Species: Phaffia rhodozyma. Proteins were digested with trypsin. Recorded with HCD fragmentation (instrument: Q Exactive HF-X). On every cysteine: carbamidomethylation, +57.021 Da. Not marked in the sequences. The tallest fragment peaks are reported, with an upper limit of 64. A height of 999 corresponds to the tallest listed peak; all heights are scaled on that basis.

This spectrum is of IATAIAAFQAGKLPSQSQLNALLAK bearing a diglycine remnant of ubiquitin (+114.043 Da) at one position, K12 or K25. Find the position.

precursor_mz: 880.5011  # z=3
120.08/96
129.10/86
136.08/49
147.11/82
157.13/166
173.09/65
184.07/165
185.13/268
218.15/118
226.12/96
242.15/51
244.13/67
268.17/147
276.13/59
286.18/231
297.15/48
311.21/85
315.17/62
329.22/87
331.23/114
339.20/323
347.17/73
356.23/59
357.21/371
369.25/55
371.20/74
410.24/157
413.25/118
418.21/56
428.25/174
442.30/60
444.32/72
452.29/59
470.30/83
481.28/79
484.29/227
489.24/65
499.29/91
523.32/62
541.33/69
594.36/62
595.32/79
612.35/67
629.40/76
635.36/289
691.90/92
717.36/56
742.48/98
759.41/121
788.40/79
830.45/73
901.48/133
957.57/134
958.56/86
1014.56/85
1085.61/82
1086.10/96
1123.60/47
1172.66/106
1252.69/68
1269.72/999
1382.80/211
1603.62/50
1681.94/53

site: K12 | peptide: IATAIAAFQAGK(+114.04)LPSQSQLNALLAK. K12, not K25, is consistent with y12++ at 635.36, y12 at 1269.72 and y13 at 1382.80.

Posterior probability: 99%
Fragment ions: y12 = 1269.72 | b4 = 357.21 | b4-H2O = 339.20 | y12++ = 635.36 | b2 = 185.13 | b3 = 286.18 | int AGK(+114.04)L = 484.29 | y13 = 1382.80 | a2 = 157.13 | b3-H2O = 268.17 | y9 = 957.57 | int GK(+114.04)L = 413.25 | y2 = 218.15 | y3 = 331.23 | y11 = 1172.66 | y7 = 742.48 | int ATA-H2O = 226.12 | F immonium = 120.08 | y13++ = 691.90 | a4 = 329.22 | y1-H2O = 129.10 | y18++ = 1014.56 | b5 = 470.30 | y1 = 147.11 | y6 = 629.40 | int AGK(+114.04) = 371.20 | int AFQ = 347.17 | y4 = 444.32 | b6 = 541.33 | y12-NH3 = 1252.69 | int ATA = 244.13 | int AT = 173.09 | b6-H2O = 523.32 | b7-H2O = 594.36 | a5 = 442.30 | int FQ = 276.13 | int K(+114.04)L = 356.23 | b5-H2O = 452.29 | int AAFQ = 418.21 | int ALLA = 369.25 | y15 = 1681.94 | int QL = 242.15